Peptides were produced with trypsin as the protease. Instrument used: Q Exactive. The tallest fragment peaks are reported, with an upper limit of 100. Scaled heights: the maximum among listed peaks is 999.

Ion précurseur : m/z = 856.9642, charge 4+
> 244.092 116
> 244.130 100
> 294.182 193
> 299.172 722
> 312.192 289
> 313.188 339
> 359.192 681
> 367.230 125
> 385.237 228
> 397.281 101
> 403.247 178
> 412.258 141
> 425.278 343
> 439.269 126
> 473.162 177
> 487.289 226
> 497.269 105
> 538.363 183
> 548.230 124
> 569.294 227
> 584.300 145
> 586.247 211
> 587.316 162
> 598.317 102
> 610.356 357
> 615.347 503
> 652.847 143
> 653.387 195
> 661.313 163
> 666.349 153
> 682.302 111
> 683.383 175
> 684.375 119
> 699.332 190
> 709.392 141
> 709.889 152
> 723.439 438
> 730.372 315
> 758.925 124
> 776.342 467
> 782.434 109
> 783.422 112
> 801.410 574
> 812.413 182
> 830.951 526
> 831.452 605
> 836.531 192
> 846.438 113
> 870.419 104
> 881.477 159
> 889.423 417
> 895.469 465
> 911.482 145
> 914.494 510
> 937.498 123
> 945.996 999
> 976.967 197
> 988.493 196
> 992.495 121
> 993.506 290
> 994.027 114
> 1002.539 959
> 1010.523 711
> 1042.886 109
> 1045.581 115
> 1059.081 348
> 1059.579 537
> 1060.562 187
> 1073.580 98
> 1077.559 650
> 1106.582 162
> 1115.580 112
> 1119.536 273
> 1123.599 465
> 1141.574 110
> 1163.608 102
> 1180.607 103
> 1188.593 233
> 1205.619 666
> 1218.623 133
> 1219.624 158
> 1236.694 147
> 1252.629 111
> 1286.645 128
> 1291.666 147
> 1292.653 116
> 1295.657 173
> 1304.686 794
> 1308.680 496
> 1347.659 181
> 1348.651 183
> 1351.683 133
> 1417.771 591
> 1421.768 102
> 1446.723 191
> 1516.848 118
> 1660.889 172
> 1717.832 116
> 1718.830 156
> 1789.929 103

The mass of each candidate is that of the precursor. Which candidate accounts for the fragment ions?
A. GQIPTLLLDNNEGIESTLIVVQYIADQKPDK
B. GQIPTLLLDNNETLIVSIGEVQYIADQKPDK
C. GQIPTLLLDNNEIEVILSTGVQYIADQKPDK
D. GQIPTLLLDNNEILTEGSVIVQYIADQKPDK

D; GQIPTLLLDNNEILTEGSVIVQYIADQKPDK.

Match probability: 99%
Peak assignments: internal NE 244.092; y_6³⁺ 244.130; internal IPT-H2O 294.182; b_3 299.172; internal IPT 312.192; y_3 359.192; internal IPTL 425.278; internal DNNE 473.162; y_4 487.289; b_5 497.269; internal PTLLL 538.363; y_5-NH3 598.317; b_6 610.356; y_5 615.347; y_11²⁺ 652.847; internal PTLLLD 653.387; y_12²⁺ 709.392; y_12²⁺+i 709.889; b_7 723.439; y_6 730.372; y_13²⁺ 758.925; y_7 801.410; y_15²⁺ 830.951; y_15²⁺+i 831.452; b_8 836.531; y_16²⁺ 895.469; y_8 914.494; y_17²⁺ 945.996; y_18-NH3²⁺ 994.027; y_18²⁺ 1002.539; y_28³⁺ 1042.886; y_19²⁺ 1059.081; y_19²⁺+i 1059.579; y_9 1077.559; y_20²⁺ 1123.599; y_10-NH3 1188.593; y_10 1205.619; b_12-NH3 1291.666; b_12-NH3+i 1292.653; y_11 1304.686; b_12 1308.680; y_12 1417.771; b_13 1421.768; y_13 1516.848; y_15 1660.889; y_16 1789.929